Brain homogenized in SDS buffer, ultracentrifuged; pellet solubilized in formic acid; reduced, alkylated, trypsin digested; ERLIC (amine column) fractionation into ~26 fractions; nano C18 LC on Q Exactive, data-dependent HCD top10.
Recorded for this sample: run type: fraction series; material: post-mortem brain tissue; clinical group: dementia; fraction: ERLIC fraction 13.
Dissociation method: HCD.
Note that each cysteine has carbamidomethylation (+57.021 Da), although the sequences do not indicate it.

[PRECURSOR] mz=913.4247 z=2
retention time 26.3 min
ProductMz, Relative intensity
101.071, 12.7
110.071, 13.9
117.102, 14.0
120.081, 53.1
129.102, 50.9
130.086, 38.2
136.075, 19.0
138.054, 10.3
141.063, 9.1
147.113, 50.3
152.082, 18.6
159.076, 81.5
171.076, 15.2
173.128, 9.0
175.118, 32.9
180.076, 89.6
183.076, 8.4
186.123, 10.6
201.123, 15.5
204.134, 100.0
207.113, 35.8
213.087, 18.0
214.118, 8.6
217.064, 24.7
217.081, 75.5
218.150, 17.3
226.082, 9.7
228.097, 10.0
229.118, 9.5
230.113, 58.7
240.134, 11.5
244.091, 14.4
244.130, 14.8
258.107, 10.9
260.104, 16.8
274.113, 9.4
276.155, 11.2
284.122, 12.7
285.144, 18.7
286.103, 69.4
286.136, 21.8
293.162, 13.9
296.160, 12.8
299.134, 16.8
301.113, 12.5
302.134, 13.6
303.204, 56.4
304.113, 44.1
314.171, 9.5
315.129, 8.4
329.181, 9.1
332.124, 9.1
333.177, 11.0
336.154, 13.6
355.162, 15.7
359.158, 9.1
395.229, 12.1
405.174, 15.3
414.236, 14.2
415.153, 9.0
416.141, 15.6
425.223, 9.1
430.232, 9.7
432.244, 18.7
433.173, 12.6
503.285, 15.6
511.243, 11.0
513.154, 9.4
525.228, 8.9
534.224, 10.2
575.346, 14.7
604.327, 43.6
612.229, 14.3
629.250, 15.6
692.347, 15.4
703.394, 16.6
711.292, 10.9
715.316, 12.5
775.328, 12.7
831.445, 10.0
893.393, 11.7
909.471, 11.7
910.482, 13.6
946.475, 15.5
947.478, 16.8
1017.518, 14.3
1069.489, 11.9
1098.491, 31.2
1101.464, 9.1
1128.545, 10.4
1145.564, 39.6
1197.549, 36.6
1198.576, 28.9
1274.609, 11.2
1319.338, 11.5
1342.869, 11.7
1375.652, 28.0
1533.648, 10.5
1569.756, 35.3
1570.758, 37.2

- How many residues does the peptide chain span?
  It contains 17 residues.

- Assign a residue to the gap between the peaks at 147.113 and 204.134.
  Delta = 57.021; match: glycine (G) (residue mass 57.021).

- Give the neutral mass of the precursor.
  From (m/z − 1.00728) × 2 we get 1824.835 Da.

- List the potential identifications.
  TDSFTEQADQVTAEVGK
Estimated probability: 0.99

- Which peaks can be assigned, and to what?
  147.11 y1, 204.13 y2, 303.20 y3, 432.24 y4, 503.29 y5, 604.33 y6, 703.39 y7, 831.45 y8, 946.48 y9, 1017.52 y10, 1145.56 y11, 1274.61 y12, 1375.65 y13, 217.08 b2, 304.11 b3, 129.10 y1-H2O, 130.09 y1-NH3, 186.12 y2-H2O, 414.24 y4-H2O, 1128.55 y11-NH3, 286.10 b3-H2O, 433.17 b4-H2O, 534.22 b5-H2O, 284.12 int TAE-H2O, 302.13 int TAE, 315.13 int QAD, 329.18 int QVT, 336.15 int SFT, 359.16 int TEQ, 101.07 imm(Q), 120.08 imm(F), 947.48 y9 isotope

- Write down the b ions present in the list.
  b2 and b3.

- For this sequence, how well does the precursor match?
  Theory gives m/z 913.4262; the error is then -1.6 ppm.

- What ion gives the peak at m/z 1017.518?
  m/z 1017.518, ion y10, the last 10 residues (ADQVTAEVGK), charge 1+.

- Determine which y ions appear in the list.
  y1, y2, y3, y4, y5, y6, y7, y8, y9, y10, y11, y12 and y13.